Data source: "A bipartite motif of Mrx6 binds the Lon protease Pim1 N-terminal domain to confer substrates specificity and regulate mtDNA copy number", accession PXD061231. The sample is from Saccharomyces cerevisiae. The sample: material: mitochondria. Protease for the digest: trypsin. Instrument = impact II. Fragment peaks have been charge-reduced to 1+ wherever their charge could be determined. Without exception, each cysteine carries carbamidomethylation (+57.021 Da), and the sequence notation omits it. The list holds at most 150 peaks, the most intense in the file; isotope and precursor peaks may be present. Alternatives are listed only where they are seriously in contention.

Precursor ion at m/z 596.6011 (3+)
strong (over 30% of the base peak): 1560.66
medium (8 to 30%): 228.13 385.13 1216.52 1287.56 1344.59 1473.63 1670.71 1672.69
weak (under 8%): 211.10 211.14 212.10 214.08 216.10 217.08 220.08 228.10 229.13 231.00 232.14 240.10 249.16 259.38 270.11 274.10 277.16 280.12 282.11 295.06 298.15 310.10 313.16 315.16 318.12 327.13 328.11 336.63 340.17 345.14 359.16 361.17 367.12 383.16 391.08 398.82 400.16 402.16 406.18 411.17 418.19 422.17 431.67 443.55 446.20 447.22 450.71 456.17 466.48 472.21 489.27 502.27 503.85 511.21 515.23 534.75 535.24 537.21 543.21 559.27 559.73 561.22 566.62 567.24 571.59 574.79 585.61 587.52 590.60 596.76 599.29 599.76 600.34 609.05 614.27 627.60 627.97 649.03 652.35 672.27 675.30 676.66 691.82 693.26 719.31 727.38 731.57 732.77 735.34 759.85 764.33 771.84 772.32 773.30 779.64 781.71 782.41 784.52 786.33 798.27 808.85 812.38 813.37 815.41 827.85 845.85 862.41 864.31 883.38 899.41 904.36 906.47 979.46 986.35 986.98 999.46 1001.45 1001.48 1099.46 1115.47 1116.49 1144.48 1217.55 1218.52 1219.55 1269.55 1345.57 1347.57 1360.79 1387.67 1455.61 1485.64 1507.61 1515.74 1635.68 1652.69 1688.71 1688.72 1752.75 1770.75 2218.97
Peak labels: 211.10 (b2-NH3); 217.08 (int SE); 228.13 (b2); 229.13 (b2+i); 232.14 (y2); 274.10 (int SEG); 315.16 (b3); 327.13 (int QSE-H2O); 345.14 (int QSE); 359.16 (int EGAT); 402.16 (int QSEG); 489.27 (y4); 590.60 (prec-H2O(3+)); 599.76 (y10-H2O(2+)); 652.35 (y5); 771.84 (y14-H2O(2+)); 772.32 (y14-NH3(2+)); 812.38 (y6); 899.41 (y7); 1115.47 (y9); 1216.52 (y10); 1269.55 (y11-H2O); 1287.56 (y11); 1344.59 (y12); 1455.61 (y13-H2O); 1473.63 (y13); 1560.66 (y14); 1670.71 (y15-H2O); 1688.72 (y15)
What it could be: {"VQSEGATDTSCYKERG": "99%"}
Formula: C71H114N22O30S
Monoisotopic mass: 1786.7792 Da
Bonds covered: 12 of 15
Taxon: Saccharomyces cerevisiae
Neutral mass: 1786.781 Da
Residues whose order the peaks leave open: D8-T9, K13-E14, R15-G16